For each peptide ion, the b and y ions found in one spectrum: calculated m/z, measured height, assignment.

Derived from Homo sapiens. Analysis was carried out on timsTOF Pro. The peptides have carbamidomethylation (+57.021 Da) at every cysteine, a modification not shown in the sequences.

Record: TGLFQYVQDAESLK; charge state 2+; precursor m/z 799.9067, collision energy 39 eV
- 272.16 / 100 "b3"
- 476.27 / 97 "y4"
- 547.29 / 69 "b5"
- 547.31 / 53 "y5"
- 662.34 / 69 "y6"
- 710.35 / 91 "b6"
- 790.39 / 82 "y7"
- 809.42 / 63 "b7"
- 889.46 / 52 "y8"
- 1052.50 / 48 "b9"
- 1052.53 / 27 "y9"
- 1180.58 / 46 "y10"
- 1327.65 / 18 "y11"

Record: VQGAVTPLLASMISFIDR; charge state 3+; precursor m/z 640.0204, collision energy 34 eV
- 441.23 / 23 "y7^2+"
- 550.30 / 37 "y4"
- 556.31 / 70 "b6"
- 637.33 / 28 "y5"
- 653.36 / 45 "b7"
- 732.40 / 36 "y13^2+"
- 750.41 / 70 "y6"
- 766.45 / 100 "b8"
- 879.53 / 84 "b9"
- 881.45 / 32 "y7"
- 968.49 / 37 "y8"
- 1039.52 / 44 "y9"
- 1152.61 / 38 "y10"

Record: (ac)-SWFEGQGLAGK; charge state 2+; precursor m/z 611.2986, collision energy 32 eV
- 316.13 / 100 "b2"
- 573.34 / 98 "y6"
- 759.40 / 94 "y8"
- 906.47 / 100 "y9"
- 1018.46 / 73 "b9"

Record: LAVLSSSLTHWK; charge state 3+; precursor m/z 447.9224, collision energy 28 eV
- 284.20 / 48 "b3"
- 286.15 / 86 "y4^2+"
- 333.19 / 81 "y2"
- 470.25 / 39 "y3"
- 529.79 / 84 "y9^2+"
- 571.30 / 63 "y4"
- 684.38 / 100 "y5"
- 771.41 / 79 "y6"
- 858.45 / 72 "y7"
- 945.48 / 67 "y8"
- 1058.56 / 42 "y9"

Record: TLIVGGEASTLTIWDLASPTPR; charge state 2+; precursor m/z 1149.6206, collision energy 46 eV
- 328.22 / 87 "b3"
- 427.29 / 39 "b4"
- 470.27 / 42 "y4"
- 484.31 / 68 "b5"
- 541.33 / 67 "b6"
- 557.30 / 74 "y5"
- 628.34 / 40 "y6"
- 741.41 / 24 "b8"
- 741.43 / 68 "y7"
- 828.45 / 61 "b9"
- 856.45 / 100 "y8"
- 1042.53 / 67 "y9"
- 1042.58 / 45 "b11"
- 1143.63 / 67 "b12"
- 1155.62 / 55 "y10"
- 1256.66 / 42 "y11"
- 1369.75 / 68 "y12"
- 1628.86 / 46 "y15"

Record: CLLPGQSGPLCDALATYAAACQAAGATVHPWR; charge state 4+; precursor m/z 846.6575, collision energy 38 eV
- 274.12 / 51 "b2"
- 387.21 / 43 "b3"
- 458.25 / 100 "y3"
- 533.28 / 51 "y10^2+"
- 595.31 / 26 "y4"
- 669.34 / 32 "b6"
- 712.85 / 26 "y13^2+"
- 748.36 / 42 "y14^2+"
- 756.37 / 42 "b7"
- 783.88 / 49 "y15^2+"
- 795.43 / 22 "y6"
- 813.39 / 37 "b8"
- 865.41 / 35 "y16^2+"
- 910.45 / 28 "b9"
- 915.94 / 40 "y17^2+"
- 923.48 / 24 "y8"
- 951.46 / 35 "y18^2+"
- 994.52 / 22 "y9"
- 1008.00 / 65 "y19^2+"
- 1065.56 / 16 "y10"
- 1183.56 / 29 "b11"
- 1193.62 / 26 "y11"
- 1353.65 / 22 "y12"
- 1369.62 / 18 "b13"
- 1424.69 / 15 "y13"
- 1555.75 / 42 "y30^2+"

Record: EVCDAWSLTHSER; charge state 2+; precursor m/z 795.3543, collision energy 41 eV
- 229.12 / 27 "b2"
- 304.16 / 50 "y2"
- 389.15 / 49 "b3"
- 391.19 / 75 "y3"
- 504.18 / 29 "b4"
- 528.25 / 53 "y4"
- 575.21 / 43 "b5"
- 629.30 / 39 "y5"
- 742.38 / 63 "y6"
- 761.29 / 45 "b6"
- 829.42 / 45 "y7"
- 848.32 / 45 "b7"
- 1015.50 / 100 "y8"
- 1086.53 / 31 "y9"
- 1201.56 / 38 "y10"
- 1361.59 / 57 "y11"